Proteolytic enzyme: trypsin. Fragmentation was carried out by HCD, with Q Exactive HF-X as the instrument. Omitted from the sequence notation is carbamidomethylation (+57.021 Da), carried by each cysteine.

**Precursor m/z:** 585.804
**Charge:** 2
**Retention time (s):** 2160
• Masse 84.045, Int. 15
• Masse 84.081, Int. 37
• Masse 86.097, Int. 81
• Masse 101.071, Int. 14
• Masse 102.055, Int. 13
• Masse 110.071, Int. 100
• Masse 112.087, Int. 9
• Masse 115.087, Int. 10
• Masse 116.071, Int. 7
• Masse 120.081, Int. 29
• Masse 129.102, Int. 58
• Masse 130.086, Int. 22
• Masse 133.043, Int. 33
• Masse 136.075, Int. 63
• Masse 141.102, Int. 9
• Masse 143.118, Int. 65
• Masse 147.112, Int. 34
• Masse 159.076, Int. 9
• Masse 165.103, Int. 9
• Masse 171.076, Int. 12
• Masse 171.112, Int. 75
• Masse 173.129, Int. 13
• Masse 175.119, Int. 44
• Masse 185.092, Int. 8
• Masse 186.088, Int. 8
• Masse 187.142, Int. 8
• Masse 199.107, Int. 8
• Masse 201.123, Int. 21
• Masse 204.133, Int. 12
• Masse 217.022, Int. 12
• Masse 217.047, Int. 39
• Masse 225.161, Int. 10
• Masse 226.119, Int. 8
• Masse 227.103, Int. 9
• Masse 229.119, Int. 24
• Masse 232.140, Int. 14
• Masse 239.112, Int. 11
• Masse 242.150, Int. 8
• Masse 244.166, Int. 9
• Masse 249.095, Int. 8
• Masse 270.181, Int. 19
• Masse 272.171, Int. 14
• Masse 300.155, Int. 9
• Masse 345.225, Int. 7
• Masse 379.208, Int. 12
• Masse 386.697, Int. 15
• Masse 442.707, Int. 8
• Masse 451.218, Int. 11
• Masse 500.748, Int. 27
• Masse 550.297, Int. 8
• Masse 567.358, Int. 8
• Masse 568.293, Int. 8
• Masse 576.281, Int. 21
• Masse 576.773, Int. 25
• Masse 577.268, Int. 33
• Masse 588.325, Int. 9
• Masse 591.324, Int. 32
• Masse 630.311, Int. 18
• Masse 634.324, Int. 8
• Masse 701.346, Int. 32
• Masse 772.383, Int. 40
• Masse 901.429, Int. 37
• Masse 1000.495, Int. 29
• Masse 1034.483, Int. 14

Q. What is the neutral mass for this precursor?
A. Neutral mass: 1169.593 Da; formula: (m/z − 1.00728) × 2.

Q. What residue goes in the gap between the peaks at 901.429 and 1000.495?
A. Difference 99.066, in line with valine (V) (residue mass 99.068).

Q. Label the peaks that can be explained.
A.
175.119: y1 +R
232.140: y2 +G
379.208: y3 +F
630.311: y5 +NH
701.346: y6 +A
772.383: y7 +A
386.697: y7^2+
901.429: y8 +E
451.218: y8^2+
1000.495: y9 +V
500.748: y9^2+
171.112: b2 +AV
270.181: b3 +V
442.707: y8-NH3^2+
143.118: a2
186.088: int. AN
201.123: int. VE-CO
229.119: int. VE
300.155: int. VEA
84.045: Imm-E-H2O
102.055: Imm-E
110.071: Imm-H
112.087: Imm-R-NH3
120.081: Imm-F

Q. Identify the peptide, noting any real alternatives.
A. AVVEAANHFGR (high, 99%)